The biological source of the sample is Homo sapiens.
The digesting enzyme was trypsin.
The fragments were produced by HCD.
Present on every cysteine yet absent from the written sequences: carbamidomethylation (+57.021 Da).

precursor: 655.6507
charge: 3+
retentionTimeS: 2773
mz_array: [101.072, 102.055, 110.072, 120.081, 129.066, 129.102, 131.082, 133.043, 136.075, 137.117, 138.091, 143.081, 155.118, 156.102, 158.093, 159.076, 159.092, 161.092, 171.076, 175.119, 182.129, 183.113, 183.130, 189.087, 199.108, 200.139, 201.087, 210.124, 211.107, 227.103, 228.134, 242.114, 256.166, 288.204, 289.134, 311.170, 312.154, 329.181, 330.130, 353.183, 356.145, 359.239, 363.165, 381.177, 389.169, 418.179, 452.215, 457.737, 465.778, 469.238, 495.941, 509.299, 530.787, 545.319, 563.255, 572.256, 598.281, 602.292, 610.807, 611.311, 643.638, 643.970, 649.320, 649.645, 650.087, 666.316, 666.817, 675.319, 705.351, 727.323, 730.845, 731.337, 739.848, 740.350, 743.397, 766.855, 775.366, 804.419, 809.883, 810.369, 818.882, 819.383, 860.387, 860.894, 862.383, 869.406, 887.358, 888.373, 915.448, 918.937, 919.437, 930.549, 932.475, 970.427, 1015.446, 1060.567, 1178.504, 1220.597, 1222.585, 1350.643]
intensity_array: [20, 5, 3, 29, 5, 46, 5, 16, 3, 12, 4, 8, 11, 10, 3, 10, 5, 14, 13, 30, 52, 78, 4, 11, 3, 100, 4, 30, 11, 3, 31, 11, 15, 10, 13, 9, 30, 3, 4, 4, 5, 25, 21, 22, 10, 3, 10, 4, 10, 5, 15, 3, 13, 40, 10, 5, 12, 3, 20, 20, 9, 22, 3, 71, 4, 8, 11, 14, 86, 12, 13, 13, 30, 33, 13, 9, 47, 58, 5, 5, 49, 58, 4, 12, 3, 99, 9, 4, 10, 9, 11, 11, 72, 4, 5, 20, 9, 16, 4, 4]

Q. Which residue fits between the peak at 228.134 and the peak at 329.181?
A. The gap comes to 101.047. The residue that fits is threonine (T), residue mass 101.048.

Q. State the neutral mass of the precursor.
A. 1963.930 Da; that is (m/z − 1.00728) times 3.

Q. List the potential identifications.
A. QVTSAEECKQVCWALR
Match confidence: 99%
Runners-up: -

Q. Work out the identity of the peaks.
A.
a2	200.139
y14++	869.406
y5	705.351
y7	932.475
precursor-H2O+++	649.645
y6	804.419
y13++ M+1	819.383
y13++	818.882
y12++	775.366
y4	545.319
y11++ M+1	740.350
b2	228.134
y1	175.119
y11++	739.848
b3-NH3	312.154
b2-H2O	210.124
y3	359.239
y8	1060.567
y9++ M+1	611.311
a1	101.072
y9++	610.807
y9	1220.597
immonium C(cam)	133.043
y10++	675.319
internal TS-CO	161.092
internal CK	289.134
internal TS-H2O	171.076
y8++	530.787
y11-NH3++	731.337
y11-H2O++	730.845
y14-NH3++	860.894
b7-H2O	727.323
b6-H2O	598.281
internal TS	189.087
y15++ M+1	919.437
y10-NH3++	666.817
b2-NH3	211.107
y2	288.204
internal SA	159.076
internal TSAE	389.169
y7-NH3	915.448
b8-H2O	887.358
b3-H2O	311.170
y15++	918.937
y12-NH3++	766.855
y10-H2O++	666.316
internal SA-CO	131.082
immonium E	102.055
b5-H2O	469.238
immonium W	159.092
b10-H2O++	572.256
b9-H2O	1015.446
y13-H2O++	809.883
y13-NH3++	810.369
y5++	353.183
internal AE	201.087
internal AEE	330.130
y9-NH3++	602.292
y1-NH3	158.093
b3	329.181

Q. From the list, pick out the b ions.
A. b2 and b3.

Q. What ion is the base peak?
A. For m/z 200.139, the assignment is a2: the first 2 residues (QV), charge 1+, minus CO.